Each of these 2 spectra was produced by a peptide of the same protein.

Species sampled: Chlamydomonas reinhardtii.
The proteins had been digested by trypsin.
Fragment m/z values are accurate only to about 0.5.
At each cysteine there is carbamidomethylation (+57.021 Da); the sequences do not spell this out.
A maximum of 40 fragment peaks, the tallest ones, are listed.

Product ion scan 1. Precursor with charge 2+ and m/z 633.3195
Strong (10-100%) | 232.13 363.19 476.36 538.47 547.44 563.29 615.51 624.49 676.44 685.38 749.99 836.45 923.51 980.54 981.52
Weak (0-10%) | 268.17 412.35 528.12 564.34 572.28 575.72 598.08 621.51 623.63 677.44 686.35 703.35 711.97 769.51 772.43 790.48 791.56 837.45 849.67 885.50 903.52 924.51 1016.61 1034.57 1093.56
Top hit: ATLGSCLSLMGR, probability 99%
Ions assigned: y2 (232.13) | y3 (363.19) | y4 (476.36) | y5 (563.29) | y6 (676.44) | y7 (836.45) | y8 (923.51) | y9 (980.54) | y10 (1093.56) | y10²⁺ (547.44) | y11²⁺ (598.08) | b7 (703.35) | b8 (790.48) | b9 (903.52) | b10 (1034.57) | y10-H2O²⁺ (538.47) | b3-H2O (268.17) | b5-H2O (412.35) | b6-H2O (572.28) | b7-H2O (685.38) | b8-H2O (772.43) | b9-H2O (885.50) | b10-H2O (1016.61) | precursor-H2O²⁺ (624.49) | y5 M+1 (564.34) | y6 M+1 (677.44) | b7-H2O M+1 (686.35) | y7 M+1 (837.45) | y8 M+1 (924.51) | y9 M+1 (981.52)

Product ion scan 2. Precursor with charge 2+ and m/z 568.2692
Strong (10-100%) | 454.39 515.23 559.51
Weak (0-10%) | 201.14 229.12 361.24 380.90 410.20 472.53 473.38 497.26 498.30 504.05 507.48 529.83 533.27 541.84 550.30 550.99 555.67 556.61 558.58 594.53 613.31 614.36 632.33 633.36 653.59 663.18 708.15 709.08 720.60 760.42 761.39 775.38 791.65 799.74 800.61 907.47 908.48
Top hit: EVFFDHWR, probability 99%
Ions assigned: y2 (361.24) | y3 (498.30) | y4 (613.31) | y5 (760.42) | y6 (907.47) | y6²⁺ (454.39) | b2 (229.12) | b6 (775.38) | a2 (201.14) | precursor-H2O²⁺ (559.51) | y4 M+1 (614.36) | y5 M+1 (761.39) | y6 M+1 (908.48)

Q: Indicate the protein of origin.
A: Clathrin adaptor alpha/beta/gamma-adaptin appendage Ig-like subdomain domain-containing protein (CHLRE_12g488850v5, A0A2K3D282).

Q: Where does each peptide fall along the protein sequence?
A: ATLGSCLSLMGR (343-354), EVFFDHWR (1045-1052).

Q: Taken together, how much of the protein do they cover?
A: That is 20 of 1162 residues, so 2%.